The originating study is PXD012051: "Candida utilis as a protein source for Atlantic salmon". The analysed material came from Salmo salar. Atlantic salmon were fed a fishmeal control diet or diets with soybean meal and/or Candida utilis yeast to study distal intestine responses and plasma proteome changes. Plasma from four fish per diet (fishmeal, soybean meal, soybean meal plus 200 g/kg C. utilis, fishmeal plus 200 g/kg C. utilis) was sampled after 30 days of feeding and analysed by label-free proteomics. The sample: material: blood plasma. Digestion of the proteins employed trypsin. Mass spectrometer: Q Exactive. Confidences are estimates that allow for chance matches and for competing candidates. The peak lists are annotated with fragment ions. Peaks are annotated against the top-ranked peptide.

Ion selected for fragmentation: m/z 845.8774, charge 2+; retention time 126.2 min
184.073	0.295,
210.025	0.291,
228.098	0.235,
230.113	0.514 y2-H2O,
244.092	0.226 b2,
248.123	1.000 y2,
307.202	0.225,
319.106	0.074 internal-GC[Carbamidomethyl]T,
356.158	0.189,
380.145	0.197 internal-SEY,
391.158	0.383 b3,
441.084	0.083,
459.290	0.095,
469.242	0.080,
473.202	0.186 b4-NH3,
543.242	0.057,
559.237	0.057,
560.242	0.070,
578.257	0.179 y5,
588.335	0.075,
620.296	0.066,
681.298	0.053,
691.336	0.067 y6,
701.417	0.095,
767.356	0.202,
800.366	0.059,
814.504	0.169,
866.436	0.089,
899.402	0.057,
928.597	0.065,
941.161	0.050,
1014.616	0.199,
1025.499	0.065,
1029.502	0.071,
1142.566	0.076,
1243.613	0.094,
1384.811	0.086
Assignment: QDFVSEYMLIGC[Carbamidomethyl]TQ (confidence 80%)
Neutral mass: 1689.740 Da